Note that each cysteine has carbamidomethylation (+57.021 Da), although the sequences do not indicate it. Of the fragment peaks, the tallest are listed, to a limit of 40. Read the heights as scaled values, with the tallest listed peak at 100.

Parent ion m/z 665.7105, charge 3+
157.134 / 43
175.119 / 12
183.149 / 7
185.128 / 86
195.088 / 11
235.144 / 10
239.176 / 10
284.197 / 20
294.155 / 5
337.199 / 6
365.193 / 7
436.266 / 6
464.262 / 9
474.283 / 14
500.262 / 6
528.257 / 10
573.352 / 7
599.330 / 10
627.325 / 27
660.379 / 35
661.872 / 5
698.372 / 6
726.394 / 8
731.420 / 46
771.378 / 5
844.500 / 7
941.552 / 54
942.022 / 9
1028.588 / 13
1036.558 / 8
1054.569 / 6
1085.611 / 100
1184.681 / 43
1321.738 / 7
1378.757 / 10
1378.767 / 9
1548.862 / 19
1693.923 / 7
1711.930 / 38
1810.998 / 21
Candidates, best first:
- IAVYGLGHVGSPIASVWLR (confidence 0.99)
Modifications: none
Mass error: -0.2 ppm
Explained intensity: 81%
Bond coverage: 15 of 18
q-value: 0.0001
Source protein: UDP-N-acetyl-D-mannosamine dehydrogenase (NVIE_027330, A0A060HPE7)
Taxon: Nitrososphaera viennensis
Marked peaks:
157.134 / 43 "a2"
175.119 / 12 "y1"
183.149 / 7 "unassigned"
185.128 / 86 "b2"
195.088 / 11 "internal GH"
235.144 / 10 "unassigned"
239.176 / 10 "unassigned"
284.197 / 20 "b3"
294.155 / 5 "internal GHV"
337.199 / 6 "unassigned"
365.193 / 7 "internal GLGH"
436.266 / 6 "unassigned"
464.262 / 9 "unassigned"
474.283 / 14 "y3"
500.262 / 6 "unassigned"
528.257 / 10 "unassigned"
573.352 / 7 "y4"
599.330 / 10 "unassigned"
627.325 / 27 "unassigned"
660.379 / 35 "y5"
661.872 / 5 "unassigned"
698.372 / 6 "unassigned"
726.394 / 8 "unassigned"
731.420 / 46 "y6"
771.378 / 5 "unassigned"
844.500 / 7 "y7"
941.552 / 54 "y8"
942.022 / 9 "unassigned"
1028.588 / 13 "y9"
1036.558 / 8 "b11-H2O"
1054.569 / 6 "b11"
1085.611 / 100 "y10"
1184.681 / 43 "y11"
1321.738 / 7 "y12"
1378.757 / 10 "y13"
1378.767 / 9 "unassigned"
1548.862 / 19 "y15"
1693.923 / 7 "y16-H2O"
1711.930 / 38 "y16"
1810.998 / 21 "y17"

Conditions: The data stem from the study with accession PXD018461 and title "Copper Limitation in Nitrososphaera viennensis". The sample comes from Nitrososphaera viennensis EN76. The proteins underwent trypsin digestion. Tandem mass spectra were obtained on Q Exactive Plus. The peak lists were processed by MaxQuant, which moves fragments of known charge to their 1+ m/z.